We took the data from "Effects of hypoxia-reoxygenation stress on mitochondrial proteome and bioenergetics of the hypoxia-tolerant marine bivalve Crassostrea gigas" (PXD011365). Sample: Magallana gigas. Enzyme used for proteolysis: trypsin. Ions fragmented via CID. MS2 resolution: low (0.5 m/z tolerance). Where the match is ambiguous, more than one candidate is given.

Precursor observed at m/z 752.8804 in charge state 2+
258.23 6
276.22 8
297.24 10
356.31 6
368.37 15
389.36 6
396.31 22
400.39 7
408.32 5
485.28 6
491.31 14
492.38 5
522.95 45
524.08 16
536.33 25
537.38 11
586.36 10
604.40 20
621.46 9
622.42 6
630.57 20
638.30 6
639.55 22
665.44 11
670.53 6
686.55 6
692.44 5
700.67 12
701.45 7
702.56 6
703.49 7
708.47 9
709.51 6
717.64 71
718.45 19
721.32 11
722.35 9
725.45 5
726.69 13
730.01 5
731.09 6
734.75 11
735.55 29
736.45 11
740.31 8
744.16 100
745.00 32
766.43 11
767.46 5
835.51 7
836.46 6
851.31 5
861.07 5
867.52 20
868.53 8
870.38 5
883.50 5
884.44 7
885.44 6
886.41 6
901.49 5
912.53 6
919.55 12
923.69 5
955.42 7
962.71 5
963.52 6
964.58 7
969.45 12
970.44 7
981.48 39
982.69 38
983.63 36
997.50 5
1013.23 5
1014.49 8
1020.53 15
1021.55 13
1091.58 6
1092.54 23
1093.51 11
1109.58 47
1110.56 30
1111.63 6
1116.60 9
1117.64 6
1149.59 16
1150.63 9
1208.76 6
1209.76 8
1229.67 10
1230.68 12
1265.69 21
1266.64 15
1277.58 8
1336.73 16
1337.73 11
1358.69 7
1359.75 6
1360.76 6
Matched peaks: y3-NH3 (258.23); b3 (356.31); b4 (485.28); y5 (491.31); y5 iso1 (492.38); b5 (586.36); y6 (604.40); y12^2+ (639.55); y7 (703.49); parent-H2O^2+ (744.16); b8-H2O (883.50); b8-NH3 (884.44); y9 (919.55); b9-NH3 (997.50); b9 (1014.49); y10 (1020.53); y11 (1149.59); y11 iso1 (1150.63); b11 (1230.68); y12 (1277.58); b13 (1358.69); b13 iso1 (1359.75)
Proposed peptide: NLQETN(deam)TVLSEGAK, 0.98
Mods: deamidation on N6
Mass error: +3.0 ppm
Explained intensity: 23%
Backbone bonds with an ion: 9 of 13
Precursor neutral mass: 1503.746 Da
Order not fixed by the main ion series: N1-L2, N6-T7, S10-E11, G12-A13